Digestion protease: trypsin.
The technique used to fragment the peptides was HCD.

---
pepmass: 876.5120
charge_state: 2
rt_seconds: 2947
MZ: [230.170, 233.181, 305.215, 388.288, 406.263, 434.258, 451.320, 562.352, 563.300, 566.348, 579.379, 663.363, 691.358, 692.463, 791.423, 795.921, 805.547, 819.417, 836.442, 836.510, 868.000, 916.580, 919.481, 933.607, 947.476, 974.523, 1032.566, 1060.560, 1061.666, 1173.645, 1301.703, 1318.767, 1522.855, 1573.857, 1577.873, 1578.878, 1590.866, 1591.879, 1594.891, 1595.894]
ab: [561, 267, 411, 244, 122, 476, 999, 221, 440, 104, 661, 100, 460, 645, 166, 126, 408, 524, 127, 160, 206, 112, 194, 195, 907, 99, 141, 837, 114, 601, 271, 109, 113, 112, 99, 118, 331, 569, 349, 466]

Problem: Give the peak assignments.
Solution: 451.320 (y1 +K[TMTpro]); 579.379 (y2 +Q); 692.463 (y3 +L); 805.547 (y4 +L); 933.607 (y5 +Q); 1061.666 (y6 +Q); 1318.767 (y8 +EQ); 434.258 (b1 +[TMTpro]-E); 563.300 (b2 +E); 691.358 (b3 +Q); 819.417 (b4 +Q); 947.476 (b5 +Q); 1060.560 (b6 +L); 1173.645 (b7 +L); 1301.703 (b8 +Q); 562.352 (y2-NH3); 916.580 (y5-NH3); 406.263 (a1); 663.363 (a3); 791.423 (a4); 919.481 (a5); 1032.566 (a6); 868.000 (parent-NH3(2+)); 305.215 (tag ion)

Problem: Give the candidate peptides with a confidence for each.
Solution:
  [TMTpro]-EEQQQLLQK[TMTpro] (secure, 99%)